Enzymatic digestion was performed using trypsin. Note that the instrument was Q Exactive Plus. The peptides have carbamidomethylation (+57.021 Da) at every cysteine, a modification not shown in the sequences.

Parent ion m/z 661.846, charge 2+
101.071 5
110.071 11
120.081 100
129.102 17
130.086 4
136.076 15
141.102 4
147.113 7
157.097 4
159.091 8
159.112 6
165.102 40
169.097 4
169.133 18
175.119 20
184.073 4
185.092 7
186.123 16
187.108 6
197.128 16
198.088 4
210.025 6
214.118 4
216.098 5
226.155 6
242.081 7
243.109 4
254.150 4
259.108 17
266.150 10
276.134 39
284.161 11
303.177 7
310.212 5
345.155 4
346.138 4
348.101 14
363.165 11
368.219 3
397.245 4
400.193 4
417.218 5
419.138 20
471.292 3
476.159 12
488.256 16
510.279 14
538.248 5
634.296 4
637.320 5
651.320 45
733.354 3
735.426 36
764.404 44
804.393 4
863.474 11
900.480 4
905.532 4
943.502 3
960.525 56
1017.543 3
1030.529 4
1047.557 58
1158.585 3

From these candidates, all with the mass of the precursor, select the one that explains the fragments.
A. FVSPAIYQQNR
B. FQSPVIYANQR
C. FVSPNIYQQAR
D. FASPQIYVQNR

Which one? B, FQSPVIYANQR.

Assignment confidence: very strong, 99%
Interpreted peaks: 101.071 (immonium Q), 120.081 (immonium F), 136.076 (immonium Y), 157.097 (int(SP-CO)), 169.133 (int(PV-CO)), 175.119 (y1), 185.092 (int(SP)), 197.128 (int(PV)), 198.088 (int(QS-H2O)), 216.098 (int(QS)), 243.109 (int(NQ)), 259.108 (b2-NH3), 266.150 (int(SPV-H2O)), 276.134 (b2), 284.161 (int(SPV)), 303.177 (y2), 310.212 (int(PVI)), 345.155 (b3-H2O), 346.138 (b3-NH3), 363.165 (b3), 397.245 (int(SPVI)), 400.193 (y3-NH3), 417.218 (y3), 488.256 (y4), 634.296 (y5-NH3), 651.320 (y5), 764.404 (y6), 863.474 (y7), 943.502 (y8-NH3), 960.525 (y8), 1030.529 (y9-NH3), 1047.557 (y9), 1158.585 (y10-NH3)